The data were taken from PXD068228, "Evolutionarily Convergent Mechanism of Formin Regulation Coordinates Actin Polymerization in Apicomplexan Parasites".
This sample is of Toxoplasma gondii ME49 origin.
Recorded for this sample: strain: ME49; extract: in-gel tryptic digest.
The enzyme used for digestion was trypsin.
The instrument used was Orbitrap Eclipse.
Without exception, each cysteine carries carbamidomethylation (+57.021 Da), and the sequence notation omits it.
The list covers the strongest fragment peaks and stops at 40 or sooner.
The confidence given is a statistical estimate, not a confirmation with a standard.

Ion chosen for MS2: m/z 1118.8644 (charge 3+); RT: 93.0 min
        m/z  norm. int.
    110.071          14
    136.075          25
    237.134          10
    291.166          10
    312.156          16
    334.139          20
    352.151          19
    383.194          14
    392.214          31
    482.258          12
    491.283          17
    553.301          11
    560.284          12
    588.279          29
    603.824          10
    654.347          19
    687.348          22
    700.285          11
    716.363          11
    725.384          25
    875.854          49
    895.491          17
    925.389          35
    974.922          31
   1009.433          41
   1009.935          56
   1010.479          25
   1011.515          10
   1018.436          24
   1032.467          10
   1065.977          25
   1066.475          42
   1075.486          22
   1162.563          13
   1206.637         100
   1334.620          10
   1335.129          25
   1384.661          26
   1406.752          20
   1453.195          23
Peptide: TSYVHVETDGRDDCDVVSLPVDAVAYVTGSK
Conf.: secure
PTMs: only the fixed ones
Elemental formula: C143H224N38O53S
Theoretical neutral mass: 3353.5722 Da
Precursor error: -0.2 ppm
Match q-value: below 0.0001
Species: Toxoplasma gondii
Precursor neutral mass: 3353.571 Da
Residues the ladder does not order: T1-Y3, V4-H5, E7-D9, G10-D15, P20-D22, A23-V24, G29-K31
Annotation: {"y12": 1206.637, "b18-H2O++ isotope": 1009.935, "b15++": 875.854, "b19-NH3++": 1066.475, "b18-H2O++": 1009.433, "b16++": 925.389, "y4": 392.214, "b17++": 974.922, "b5": 588.279, "y25++ isotope": 1335.129, "y7": 725.384, "b19-H2O++": 1065.977, "immonium Y": 136.075, "b18++": 1018.436, "b6": 687.348, "b3-H2O": 334.139, "y14": 1406.752, "y6": 654.347, "b3": 352.151, "y9": 895.491, "y5": 491.283, "internal PVD": 312.156, "internal PVDA": 383.194, "immonium H": 110.071, "a5": 560.284, "internal PVDAVA": 553.301, "y3": 291.166, "b9": 1032.467, "y25++": 1334.620, "y12++": 603.824, "internal VH": 237.134}